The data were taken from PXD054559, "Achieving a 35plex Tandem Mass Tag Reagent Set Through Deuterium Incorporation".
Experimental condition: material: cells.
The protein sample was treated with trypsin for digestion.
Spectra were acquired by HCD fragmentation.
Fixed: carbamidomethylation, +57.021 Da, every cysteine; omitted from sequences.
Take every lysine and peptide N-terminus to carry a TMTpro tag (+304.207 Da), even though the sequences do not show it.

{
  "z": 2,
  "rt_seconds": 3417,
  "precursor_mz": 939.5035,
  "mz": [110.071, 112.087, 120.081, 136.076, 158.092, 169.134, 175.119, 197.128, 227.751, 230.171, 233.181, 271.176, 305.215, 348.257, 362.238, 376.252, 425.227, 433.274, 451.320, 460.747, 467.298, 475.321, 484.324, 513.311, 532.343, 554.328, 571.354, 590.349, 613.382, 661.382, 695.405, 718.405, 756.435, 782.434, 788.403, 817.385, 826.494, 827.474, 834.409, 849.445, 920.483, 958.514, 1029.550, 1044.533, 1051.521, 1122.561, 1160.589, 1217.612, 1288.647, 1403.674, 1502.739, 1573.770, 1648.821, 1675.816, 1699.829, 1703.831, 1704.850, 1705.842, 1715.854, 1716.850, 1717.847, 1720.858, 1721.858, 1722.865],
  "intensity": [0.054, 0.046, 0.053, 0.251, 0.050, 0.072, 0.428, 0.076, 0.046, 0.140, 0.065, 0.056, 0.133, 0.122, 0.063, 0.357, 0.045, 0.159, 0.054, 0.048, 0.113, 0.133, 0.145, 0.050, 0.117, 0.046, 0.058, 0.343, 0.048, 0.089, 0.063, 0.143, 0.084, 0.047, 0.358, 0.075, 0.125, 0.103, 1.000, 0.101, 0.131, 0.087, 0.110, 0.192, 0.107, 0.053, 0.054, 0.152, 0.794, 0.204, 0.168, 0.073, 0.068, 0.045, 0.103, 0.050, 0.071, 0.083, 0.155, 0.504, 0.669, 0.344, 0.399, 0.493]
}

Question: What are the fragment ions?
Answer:
175.119  y1 +R
484.324  y4 +PVL
571.354  y5 +S
756.435  y7 +GQ
827.474  y8 +A
958.514  y9 +M
1029.550  y10 +A
1160.589  y11 +M
1217.612  y12 +G
1288.647  y13 +A
1403.674  y14 +D
1502.739  y15 +V
376.252  b1 +A
475.321  b2 +V
590.349  b3 +D
661.382  b4 +A
718.405  b5 +G
849.445  b6 +M
920.483  b7 +A
1051.521  b8 +M
1122.561  b9 +A
158.092  y1-NH3
271.176  y2-NH3
467.298  y4-NH3
554.328  y5-NH3
1573.770  b14-NH3
348.257  a1
169.134  internal PV-CO
197.128  internal PV
112.087  R-NH3 immonium
305.215  intact tag

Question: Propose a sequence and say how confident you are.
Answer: AVDAGMAMAGQSPVLR
Estimated confidence: high

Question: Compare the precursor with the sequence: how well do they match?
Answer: That is an error of +5.4 ppm, since the calculated m/z is 939.4985.